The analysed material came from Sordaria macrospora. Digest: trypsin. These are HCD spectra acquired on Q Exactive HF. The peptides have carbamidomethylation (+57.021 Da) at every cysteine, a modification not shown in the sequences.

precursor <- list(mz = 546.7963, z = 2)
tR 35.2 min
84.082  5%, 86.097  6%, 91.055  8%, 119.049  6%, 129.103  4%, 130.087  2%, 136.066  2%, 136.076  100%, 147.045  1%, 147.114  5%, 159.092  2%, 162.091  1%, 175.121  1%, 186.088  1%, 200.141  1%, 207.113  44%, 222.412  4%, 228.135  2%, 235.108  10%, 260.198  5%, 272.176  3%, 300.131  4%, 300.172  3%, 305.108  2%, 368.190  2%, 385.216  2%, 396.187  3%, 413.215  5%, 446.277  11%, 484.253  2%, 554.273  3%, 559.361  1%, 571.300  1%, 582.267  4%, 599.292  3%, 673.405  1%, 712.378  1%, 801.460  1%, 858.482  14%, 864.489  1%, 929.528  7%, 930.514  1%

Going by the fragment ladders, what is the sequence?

Precursor record: m/z 546.7963 | charge 2+ | neutral mass 1091.578 Da.

We read the y series from the C-terminus, starting from water plus a proton (19.018):
y1 147.114: +128.096 = K
y2 260.198: +113.084 = L/I
y3 446.277: +186.079 = W
y4 559.361: +113.084 = L/I
y5 673.405: +114.044 = N
y 801.460: +128.055 = possibly Q, or A + G
y 858.482: +57.022 = G
y 929.528: +71.046 = A
What remains between the final y ion and the whole peptide (MH+)? 163.06 = Y

Partial sequence: YAG{128.055}NLWLK. Any L could be I.

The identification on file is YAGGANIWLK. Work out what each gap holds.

128.055 Da is GA, whose residues add up to 128.059.
Calculated mass 1091.576 Da; observed 1091.578 Da.

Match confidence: 0.99
Identified fragments:
y1: 147.11
y2: 260.20
y3: 446.28
y4: 559.36
y5: 673.41
y7: 801.46
y8: 858.48
y9: 929.53
b2: 235.11
y1-H2O: 129.10
y1-NH3: 130.09
a2: 207.11
int. AN: 186.09
int. NI-CO: 200.14
int. NI: 228.14
int. IW-CO: 272.18
int. GGAN: 300.13
int. IW: 300.17
immonium K-NH3: 84.08
immonium L/I: 86.10
immonium Y: 136.08
immonium W: 159.09